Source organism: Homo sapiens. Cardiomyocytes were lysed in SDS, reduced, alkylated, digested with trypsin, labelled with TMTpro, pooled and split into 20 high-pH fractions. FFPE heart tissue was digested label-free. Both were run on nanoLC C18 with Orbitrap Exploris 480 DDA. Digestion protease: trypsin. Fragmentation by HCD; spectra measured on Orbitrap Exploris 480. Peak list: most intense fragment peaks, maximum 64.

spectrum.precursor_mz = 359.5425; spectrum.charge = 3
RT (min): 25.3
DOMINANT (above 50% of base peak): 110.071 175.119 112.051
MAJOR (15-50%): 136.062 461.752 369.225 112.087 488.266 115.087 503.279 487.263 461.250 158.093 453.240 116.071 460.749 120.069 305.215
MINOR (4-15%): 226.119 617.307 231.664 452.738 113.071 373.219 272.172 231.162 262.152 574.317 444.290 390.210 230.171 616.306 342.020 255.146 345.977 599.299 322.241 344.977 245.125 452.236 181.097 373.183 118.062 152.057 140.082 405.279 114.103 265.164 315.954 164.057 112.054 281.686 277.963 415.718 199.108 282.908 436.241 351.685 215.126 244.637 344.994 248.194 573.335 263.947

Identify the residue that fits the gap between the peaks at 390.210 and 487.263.
The difference is 97.053, which corresponds to proline (P), residue mass 97.053.

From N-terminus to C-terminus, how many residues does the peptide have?
7 residues long.

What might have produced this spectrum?
(+304.21)-REPGTGR
Probability: 95%

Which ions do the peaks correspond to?
* 112.087 = imm R-NH3
* 158.093 = y1-NH3
* 175.119 = y1
* 231.162 = b1 2+
* 305.215 = tag ion
* 373.183 = y4-NH3
* 390.210 = y4
* 487.263 = y5
* 573.335 = b2-NH3
* 616.306 = y6

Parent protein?
Unconventional myosin-XVIIIb (MYO18B, Q8IUG5), residues 2546 to 2552.